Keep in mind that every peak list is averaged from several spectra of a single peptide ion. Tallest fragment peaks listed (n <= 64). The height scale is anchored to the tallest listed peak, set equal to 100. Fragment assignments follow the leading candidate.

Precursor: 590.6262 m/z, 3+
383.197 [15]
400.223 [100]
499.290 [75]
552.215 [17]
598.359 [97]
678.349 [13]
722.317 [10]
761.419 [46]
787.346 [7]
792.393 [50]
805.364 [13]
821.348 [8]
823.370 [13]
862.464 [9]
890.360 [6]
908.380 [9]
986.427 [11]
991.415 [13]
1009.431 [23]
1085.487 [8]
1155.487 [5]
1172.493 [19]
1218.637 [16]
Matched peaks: 383.197 is y3-NH3; 400.223 is y3; 499.290 is y4; 552.215 is b5; 598.359 is y5; 678.349 is y12^2+; 761.419 is y6; 792.393 is y14^2+; 821.348 is b8; 862.464 is y7; 890.360 is b9-H2O; 908.380 is b9; 991.415 is b10-H2O; 1009.431 is b10; 1172.493 is b11; 1218.637 is y11
Rank 1: GEPMHPATSTYVVPQR (firm, 99%)
PTMs: none; Monoisotopic mass: 1768.8567 Da; Bond coverage: 9 of 15; Stretches of unproven order: G1-E2, P3-M4, P6-T8, P14-R16

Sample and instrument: Material from Zea mays was analysed. Fragmented by CID.